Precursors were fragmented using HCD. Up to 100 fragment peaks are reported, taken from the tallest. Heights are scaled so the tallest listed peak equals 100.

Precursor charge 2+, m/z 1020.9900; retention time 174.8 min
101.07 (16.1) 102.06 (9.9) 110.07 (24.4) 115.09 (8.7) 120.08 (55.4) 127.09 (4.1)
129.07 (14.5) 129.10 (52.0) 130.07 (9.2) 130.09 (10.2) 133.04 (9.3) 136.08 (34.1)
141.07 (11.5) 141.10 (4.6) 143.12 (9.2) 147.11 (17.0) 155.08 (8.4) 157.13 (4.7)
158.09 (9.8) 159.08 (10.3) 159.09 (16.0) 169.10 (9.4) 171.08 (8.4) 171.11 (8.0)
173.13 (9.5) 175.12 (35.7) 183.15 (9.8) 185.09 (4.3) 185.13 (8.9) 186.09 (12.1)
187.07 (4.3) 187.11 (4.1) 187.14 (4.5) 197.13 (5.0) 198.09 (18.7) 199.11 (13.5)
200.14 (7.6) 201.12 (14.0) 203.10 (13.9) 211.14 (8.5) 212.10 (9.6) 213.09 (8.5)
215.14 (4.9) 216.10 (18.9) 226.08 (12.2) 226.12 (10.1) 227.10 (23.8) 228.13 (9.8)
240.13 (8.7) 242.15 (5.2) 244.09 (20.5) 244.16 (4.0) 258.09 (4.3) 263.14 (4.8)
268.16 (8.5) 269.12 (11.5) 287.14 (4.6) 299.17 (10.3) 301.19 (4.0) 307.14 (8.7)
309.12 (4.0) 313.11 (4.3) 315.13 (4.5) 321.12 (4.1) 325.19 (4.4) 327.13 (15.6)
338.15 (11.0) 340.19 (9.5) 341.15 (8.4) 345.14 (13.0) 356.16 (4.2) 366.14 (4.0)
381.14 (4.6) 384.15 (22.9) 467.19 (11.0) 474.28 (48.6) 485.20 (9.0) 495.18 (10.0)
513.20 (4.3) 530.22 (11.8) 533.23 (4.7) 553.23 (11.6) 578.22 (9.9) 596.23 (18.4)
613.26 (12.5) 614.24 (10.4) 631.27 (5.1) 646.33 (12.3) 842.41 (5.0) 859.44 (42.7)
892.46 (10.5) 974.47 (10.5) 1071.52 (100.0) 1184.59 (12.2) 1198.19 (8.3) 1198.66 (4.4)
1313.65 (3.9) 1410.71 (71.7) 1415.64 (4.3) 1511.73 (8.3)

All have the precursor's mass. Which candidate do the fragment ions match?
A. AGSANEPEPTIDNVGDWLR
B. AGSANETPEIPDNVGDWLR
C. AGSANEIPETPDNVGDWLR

Answer: B

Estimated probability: 99%
Fragment matches: a2 = 101.07; E immonium = 102.06; b2 = 129.07; int(SA-H2O) = 141.07; y1-NH3 = 158.09; int(SA) = 159.08; W immonium = 159.09; int(TP-CO) = 171.11; y1 = 175.12; int(IP-CO) = 183.15; int(PD-CO) = 185.09; int(AN) = 186.09; b3-H2O = 198.09; int(TP) = 199.11; int(IP) = 211.14; int(PD) = 213.09; b3 = 216.10; int(NE-H2O) = 226.08; int(PE) = 227.10; int(NE) = 244.09; b4-H2O = 269.12; b4 = 287.14; int(ANE) = 315.13; int(PDN) = 327.13; int(PEI) = 340.19; int(NET) = 345.14; b5-NH3 = 384.15; y3 = 474.28; b6-NH3 = 513.20; b6 = 530.22; b7-H2O = 613.26; b7-NH3 = 614.24; b7 = 631.27; y5 = 646.33; y7-NH3 = 842.41; y7 = 859.44; y8 = 974.47; y9 = 1071.52; y10 = 1184.59; y11 = 1313.65; y12 = 1410.71; y13 = 1511.73